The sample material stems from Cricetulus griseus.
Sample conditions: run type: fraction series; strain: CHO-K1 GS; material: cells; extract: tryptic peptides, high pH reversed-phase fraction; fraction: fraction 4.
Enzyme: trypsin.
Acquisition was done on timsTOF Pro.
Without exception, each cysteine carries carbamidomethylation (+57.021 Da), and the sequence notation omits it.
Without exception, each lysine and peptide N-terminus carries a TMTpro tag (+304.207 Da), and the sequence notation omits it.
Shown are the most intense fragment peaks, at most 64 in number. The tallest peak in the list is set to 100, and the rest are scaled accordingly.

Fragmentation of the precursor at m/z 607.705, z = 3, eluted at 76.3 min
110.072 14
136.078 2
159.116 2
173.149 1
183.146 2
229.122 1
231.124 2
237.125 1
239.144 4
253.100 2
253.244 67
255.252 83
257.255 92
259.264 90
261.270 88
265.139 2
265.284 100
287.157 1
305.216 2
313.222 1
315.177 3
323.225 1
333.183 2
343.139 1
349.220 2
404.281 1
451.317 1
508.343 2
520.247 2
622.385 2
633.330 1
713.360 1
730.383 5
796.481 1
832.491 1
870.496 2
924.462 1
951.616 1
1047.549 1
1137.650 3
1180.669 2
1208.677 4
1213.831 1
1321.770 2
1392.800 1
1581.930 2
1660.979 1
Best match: VKDTFNGK (prob. 90%)
Modifications: only the fixed ones | Theoretical neutral mass: 1820.0978 Da | Intensity explained: 2% | Backbone bonds with an ion: 5 of 7 | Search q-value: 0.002 | Protein match: Mannose-6-phosphate isomerase (Mpi, G3I837) | Location: 86-93 | Observed mass: 1820.093 Da
Ion assignments: cleaved tag (305.216), b1 (404.281), y1 (451.317), y2 (508.343), y3 (622.385), y5 (870.496), b3 (951.616)